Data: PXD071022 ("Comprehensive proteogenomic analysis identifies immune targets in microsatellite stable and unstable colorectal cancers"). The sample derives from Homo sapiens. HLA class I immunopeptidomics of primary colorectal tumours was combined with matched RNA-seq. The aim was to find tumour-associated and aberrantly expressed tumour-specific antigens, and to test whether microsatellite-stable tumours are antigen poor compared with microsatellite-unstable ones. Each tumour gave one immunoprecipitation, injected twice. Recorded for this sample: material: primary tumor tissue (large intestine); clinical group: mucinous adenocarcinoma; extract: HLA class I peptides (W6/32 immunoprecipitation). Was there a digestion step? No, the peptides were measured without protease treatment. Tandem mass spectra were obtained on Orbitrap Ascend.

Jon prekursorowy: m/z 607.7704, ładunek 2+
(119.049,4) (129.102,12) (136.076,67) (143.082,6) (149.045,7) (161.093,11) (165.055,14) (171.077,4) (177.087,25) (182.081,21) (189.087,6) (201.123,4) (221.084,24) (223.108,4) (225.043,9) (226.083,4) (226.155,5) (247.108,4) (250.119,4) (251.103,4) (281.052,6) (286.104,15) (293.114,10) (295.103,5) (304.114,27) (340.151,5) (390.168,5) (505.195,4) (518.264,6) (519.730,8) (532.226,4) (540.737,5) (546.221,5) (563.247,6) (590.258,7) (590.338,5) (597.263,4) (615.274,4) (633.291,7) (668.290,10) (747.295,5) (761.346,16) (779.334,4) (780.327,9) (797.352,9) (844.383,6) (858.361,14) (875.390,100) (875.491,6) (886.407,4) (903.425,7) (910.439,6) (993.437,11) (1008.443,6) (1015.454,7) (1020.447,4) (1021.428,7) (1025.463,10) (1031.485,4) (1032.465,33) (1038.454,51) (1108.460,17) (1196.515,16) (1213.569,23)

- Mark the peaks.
  136.076 imm(Y), 177.087 y2+, 223.108 internal YS-CO, 226.155 b2+, 251.103 internal YS, 293.114 internal YE, 340.151 y3+, 390.168 internal PYE, 505.195 internal PYED, 518.264 b4+, 519.730 b8++, 563.247 b9++, 615.274 b5-H2O+, 633.291 b5+, 747.295 internal PYEDQN, 761.346 b6+, 858.361 b7-NH3+, 875.390 b7+, 1020.447 b8-H2O+, 1021.428 b8-NH3+, 1038.454 b8+, 1108.460 b9-NH3+

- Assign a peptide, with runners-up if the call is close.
  KPYEDQNYSA
Confidence in the match: 0.99
Other candidates: -

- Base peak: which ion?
  m/z 875.390, ion b7+, the first 7 residues (KPYEDQN), charge 1+.

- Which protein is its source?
  Calpain-5 (CAPN5, O15484), residues 6 to 15.